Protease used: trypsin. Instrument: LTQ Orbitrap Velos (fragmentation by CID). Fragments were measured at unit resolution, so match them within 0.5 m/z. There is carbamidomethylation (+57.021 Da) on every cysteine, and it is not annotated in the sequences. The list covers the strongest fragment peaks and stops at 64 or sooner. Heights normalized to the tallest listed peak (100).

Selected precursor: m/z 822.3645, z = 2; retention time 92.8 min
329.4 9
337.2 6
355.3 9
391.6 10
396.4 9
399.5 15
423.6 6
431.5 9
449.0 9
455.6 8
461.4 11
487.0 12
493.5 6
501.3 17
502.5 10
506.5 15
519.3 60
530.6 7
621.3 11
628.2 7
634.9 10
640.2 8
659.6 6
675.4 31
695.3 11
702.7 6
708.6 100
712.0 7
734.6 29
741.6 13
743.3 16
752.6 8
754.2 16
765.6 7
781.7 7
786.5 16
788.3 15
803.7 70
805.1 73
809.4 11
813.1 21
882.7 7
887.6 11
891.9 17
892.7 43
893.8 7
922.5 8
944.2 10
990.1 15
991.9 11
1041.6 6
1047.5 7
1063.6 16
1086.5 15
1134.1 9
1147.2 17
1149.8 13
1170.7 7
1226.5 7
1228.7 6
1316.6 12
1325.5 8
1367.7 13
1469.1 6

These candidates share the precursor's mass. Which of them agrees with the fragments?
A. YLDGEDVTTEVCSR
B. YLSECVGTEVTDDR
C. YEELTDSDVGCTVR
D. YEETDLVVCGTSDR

B, that is, YLSECVGTEVTDDR. Matching b and y ions: 3 for A, 8 for B, 1 for C and 2 for D.

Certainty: very high
Marked peaks:
y4	506.5
y6 +EV	734.6
y8 +GT	892.7
y9 +V	991.9
y12 +SEC	1367.7
b4	493.5
b6 +CV	752.6
b7 +G	809.4
a8	882.7
y8 isotope	893.8